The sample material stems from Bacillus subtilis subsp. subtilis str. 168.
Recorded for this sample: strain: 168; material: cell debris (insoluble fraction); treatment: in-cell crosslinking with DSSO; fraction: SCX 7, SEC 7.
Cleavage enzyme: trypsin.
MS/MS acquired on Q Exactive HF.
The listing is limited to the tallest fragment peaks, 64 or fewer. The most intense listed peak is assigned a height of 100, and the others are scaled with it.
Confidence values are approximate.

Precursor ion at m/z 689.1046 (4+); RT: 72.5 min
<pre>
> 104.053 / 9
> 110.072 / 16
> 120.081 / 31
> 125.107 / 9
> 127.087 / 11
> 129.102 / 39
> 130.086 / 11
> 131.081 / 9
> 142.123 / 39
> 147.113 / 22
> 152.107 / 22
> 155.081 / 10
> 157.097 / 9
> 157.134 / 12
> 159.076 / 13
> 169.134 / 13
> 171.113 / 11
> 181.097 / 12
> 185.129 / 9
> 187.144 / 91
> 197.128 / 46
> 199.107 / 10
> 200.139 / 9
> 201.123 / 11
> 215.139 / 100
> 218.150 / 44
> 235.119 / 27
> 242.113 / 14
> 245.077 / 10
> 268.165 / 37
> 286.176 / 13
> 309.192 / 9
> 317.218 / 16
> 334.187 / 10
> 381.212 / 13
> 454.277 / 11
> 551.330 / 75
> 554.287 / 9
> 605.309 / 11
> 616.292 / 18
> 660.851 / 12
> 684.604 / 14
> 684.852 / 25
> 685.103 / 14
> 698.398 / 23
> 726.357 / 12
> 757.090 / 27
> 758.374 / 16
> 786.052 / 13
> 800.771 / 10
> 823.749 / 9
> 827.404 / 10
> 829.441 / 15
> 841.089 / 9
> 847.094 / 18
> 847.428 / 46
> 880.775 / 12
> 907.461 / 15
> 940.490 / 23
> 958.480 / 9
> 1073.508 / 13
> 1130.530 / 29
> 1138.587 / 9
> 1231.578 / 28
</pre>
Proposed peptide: LTALGEHFAPTLSALTGDEMFPHVAK, very high
Molecular formula: C125H193N31O37S
Calculated monoisotopic mass: 2752.3894 Da
Share of listed intensity explained: 80%
Bonds covered: 16 of 25
Source protein: UPF0637 protein YktB (yktB, Q45498)
Species: Bacillus subtilis
Neutral mass: 2752.389 Da
Peak annotations:
<pre>
> 104.053 / 9 = M immonium
> 110.072 / 16 = H immonium
> 120.081 / 31 = F immonium
> 125.107 / 9 = unknown
> 127.087 / 11 = unknown
> 129.102 / 39 = y1-H2O
> 130.086 / 11 = y1-NH3
> 131.081 / 9 = int(SA-CO)
> 142.123 / 39 = unknown
> 147.113 / 22 = y1
> 152.107 / 22 = unknown
> 155.081 / 10 = unknown
> 157.097 / 9 = unknown
> 157.134 / 12 = int(AL-CO)
> 159.076 / 13 = int(SA)
> 169.134 / 13 = unknown
> 171.113 / 11 = int(LG)
> 181.097 / 12 = int(PT-H2O)
> 185.129 / 9 = int(AL)
> 187.144 / 91 = a2
> 197.128 / 46 = b2-H2O
> 199.107 / 10 = int(PT)
> 200.139 / 9 = y2-H2O
> 201.123 / 11 = y2-NH3
> 215.139 / 100 = b2
> 218.150 / 44 = y2
> 235.119 / 27 = int(PH)
> 242.113 / 14 = unknown
> 245.077 / 10 = int(DE)
> 268.165 / 37 = b3-H2O
> 286.176 / 13 = b3
> 309.192 / 9 = unknown
> 317.218 / 16 = y3
> 334.187 / 10 = int(PHV)
> 381.212 / 13 = unknown
> 454.277 / 11 = y4
> 551.330 / 75 = y5
> 554.287 / 9 = unknown
> 605.309 / 11 = y17^3+
> 616.292 / 18 = y11^2+
> 660.851 / 12 = b13-H2O^2+
> 684.604 / 14 = p-H2O^4+
> 684.852 / 25 = p-NH3^4+
> 685.103 / 14 = p-NH3^4+ isotope
> 698.398 / 23 = y6
> 726.357 / 12 = unknown
> 757.090 / 27 = unknown
> 758.374 / 16 = unknown
> 786.052 / 13 = unknown
> 800.771 / 10 = unknown
> 823.749 / 9 = unknown
> 827.404 / 10 = unknown
> 829.441 / 15 = y7
> 841.089 / 9 = unknown
> 847.094 / 18 = y24^3+
> 847.428 / 46 = y24^3+ isotope
> 880.775 / 12 = y25^3+
> 907.461 / 15 = y17^2+
> 940.490 / 23 = b9
> 958.480 / 9 = y8
> 1073.508 / 13 = y9
> 1130.530 / 29 = y10
> 1138.587 / 9 = b11
> 1231.578 / 28 = y11
</pre>